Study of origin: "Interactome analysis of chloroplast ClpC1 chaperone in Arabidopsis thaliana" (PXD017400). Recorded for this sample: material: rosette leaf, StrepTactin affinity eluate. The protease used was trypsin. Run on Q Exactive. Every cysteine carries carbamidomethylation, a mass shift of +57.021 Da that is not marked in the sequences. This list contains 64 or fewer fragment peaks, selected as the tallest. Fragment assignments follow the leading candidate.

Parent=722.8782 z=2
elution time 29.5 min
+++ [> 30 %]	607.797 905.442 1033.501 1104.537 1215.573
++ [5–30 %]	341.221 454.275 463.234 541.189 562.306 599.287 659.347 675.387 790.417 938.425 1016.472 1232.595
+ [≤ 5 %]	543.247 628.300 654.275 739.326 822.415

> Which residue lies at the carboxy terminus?
K (lysine).

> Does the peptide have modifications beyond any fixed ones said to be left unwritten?
No.

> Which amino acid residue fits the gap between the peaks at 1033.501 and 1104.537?
The observed gap, 71.036, agrees with the residue mass of alanine (A), 71.037.

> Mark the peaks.
463.234 y4 | 562.306 y5 | 675.387 y6 | 790.417 y7 | 905.442 y8 | 1033.501 y9 | 1104.537 y10 | 1232.595 y11 | 341.221 b3 | 1016.472 y9-17 | 1215.573 y11-17 | 607.797 y11-18^2

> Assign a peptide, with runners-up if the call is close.
VLQAQDDIVNAMK [near certain, 99%]